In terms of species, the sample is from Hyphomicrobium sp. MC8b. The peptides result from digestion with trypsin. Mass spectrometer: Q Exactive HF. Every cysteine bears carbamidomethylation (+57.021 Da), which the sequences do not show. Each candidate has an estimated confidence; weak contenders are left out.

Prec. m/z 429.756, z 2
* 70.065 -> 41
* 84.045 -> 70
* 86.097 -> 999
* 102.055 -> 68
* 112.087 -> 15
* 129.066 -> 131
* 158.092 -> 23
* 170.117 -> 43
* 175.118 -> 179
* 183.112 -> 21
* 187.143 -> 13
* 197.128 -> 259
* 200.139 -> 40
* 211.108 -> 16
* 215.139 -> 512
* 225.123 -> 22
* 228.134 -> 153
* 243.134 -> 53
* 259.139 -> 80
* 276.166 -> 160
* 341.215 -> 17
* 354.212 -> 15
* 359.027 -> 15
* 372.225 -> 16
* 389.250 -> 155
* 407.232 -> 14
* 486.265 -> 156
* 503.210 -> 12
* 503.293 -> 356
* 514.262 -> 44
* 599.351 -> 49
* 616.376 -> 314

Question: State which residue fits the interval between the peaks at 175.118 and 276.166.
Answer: The gap equals 101.048 and corresponds to threonine (T), which has a residue mass of 101.048.

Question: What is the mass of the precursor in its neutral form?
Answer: 857.497 Da, obtained as 2 × (m/z − 1.00728).

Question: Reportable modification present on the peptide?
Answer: Negative.

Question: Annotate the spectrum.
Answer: 175.118 -> y1 +R, 276.166 -> y2 +T, 389.250 -> y3 +L, 503.293 -> y4 +N, 616.376 -> y5 +L, 243.134 -> b2 +EI, 158.092 -> y1-NH3, 259.139 -> y2-NH3, 372.225 -> y3-NH3, 486.265 -> y4-NH3, 599.351 -> y5-NH3, 225.123 -> b2-H2O, 102.055 -> a1, 215.139 -> a2, 200.139 -> int. LN-CO, 228.134 -> int. LN, 341.215 -> int. ILN, 84.045 -> immonium E-H2O, 86.097 -> immonium L/I, 112.087 -> immonium R-NH3

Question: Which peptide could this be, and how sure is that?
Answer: EILNLTR
Match probability: 99%
Not ruled out: none found

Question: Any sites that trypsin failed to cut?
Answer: Missed sites: 0.

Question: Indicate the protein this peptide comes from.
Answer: Small ribosomal subunit protein uS2 (rpsB, A0A1I7NFZ0, Hyphomicrobium facile), residues 133 to 139; it is shared, with other genes numbering 1.

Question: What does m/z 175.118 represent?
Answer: m/z: 175.118 | Ion: y1 | Description: the last residue (R), charge 1+